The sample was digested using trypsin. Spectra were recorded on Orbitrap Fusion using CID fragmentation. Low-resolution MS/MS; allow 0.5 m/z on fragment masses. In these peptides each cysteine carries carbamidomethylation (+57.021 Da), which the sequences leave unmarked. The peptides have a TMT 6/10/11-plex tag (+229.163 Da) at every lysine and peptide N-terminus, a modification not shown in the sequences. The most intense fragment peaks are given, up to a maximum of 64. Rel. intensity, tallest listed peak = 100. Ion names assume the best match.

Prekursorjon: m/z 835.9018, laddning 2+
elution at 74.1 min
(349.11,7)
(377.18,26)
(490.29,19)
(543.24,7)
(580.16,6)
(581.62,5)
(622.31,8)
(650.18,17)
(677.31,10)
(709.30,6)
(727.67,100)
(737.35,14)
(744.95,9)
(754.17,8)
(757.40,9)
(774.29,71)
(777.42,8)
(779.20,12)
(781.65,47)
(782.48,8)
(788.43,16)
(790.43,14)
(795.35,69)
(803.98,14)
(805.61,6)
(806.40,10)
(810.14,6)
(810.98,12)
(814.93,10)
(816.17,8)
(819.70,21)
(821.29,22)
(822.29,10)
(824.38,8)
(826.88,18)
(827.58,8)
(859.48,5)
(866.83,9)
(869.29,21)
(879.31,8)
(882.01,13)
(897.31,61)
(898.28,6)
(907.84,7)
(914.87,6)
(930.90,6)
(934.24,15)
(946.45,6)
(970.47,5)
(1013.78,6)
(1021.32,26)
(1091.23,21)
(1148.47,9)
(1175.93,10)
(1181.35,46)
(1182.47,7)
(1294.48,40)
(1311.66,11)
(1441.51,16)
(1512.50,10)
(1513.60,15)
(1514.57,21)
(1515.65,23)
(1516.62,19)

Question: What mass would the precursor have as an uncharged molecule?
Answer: 1669.789 Da, where the mass equals 2 times (m/z − 1.00728).

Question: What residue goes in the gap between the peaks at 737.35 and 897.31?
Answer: The observed gap, 159.96, agrees with the residue mass of cysteine (C) with carbamidomethylation, 160.03.

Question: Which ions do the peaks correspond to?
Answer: 774.29 is y7, 897.31 is b5, 1181.35 is y10, 1294.48 is y11, 1021.32 is y9, 377.18 is b1, 869.29 is a5, 490.29 is b2, 826.88 is prec-18^2, 650.18 is b3, 934.24 is y8, 737.35 is b4, 677.31 is y6, 1148.47 is b8, 879.31 is b5-18, 622.31 is a3, 349.11 is a1, 1182.47 is y10 isotope, 898.28 is b5 isotope, 580.16 is y5, 709.30 is a4

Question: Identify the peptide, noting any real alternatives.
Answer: FLCSCPPGYQGR - 99%

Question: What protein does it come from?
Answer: Neurogenic locus notch homolog protein 3 (NOTCH3, Q9UM47), residues 142 to 153.